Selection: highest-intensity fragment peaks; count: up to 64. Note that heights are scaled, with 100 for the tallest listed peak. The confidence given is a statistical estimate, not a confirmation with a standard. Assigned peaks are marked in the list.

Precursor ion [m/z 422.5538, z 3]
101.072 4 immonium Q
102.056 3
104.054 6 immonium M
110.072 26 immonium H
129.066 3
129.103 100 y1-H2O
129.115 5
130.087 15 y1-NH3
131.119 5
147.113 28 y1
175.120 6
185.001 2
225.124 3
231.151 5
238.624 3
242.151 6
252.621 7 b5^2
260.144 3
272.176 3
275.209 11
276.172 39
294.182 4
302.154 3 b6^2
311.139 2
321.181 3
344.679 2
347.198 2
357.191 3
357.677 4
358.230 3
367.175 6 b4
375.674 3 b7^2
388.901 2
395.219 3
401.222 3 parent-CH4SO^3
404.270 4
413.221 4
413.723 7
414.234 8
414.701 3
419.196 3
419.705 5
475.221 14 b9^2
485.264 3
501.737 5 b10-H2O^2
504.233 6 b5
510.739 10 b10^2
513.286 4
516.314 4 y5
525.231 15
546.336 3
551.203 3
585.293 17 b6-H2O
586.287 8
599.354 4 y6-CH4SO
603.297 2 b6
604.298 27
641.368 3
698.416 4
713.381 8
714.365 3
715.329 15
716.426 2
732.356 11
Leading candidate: HSAAHVM[Oxidation]AQAVK
Probability correct: 0.99
Other contenders: none found
Mods: oxidation on M7
Formula: C53H88N18O16S
Bond coverage: 7 of 11
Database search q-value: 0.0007
Protein: Threonine--tRNA ligase (thrS, A0A1M6F7E6)
Measured neutral mass: 1264.640 Da

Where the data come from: Source species: Desulfofundulus sp. TPOSR. Conditions of this sample: strain: TPOSR (DSM 110707); genome: GCF_011393055.1; material: cells; treatment: lactate (20 mM) as electron donor; time: mid-exponential phase. Enzyme used for proteolysis: trypsin. Instrument: Orbitrap Exploris 480, HCD.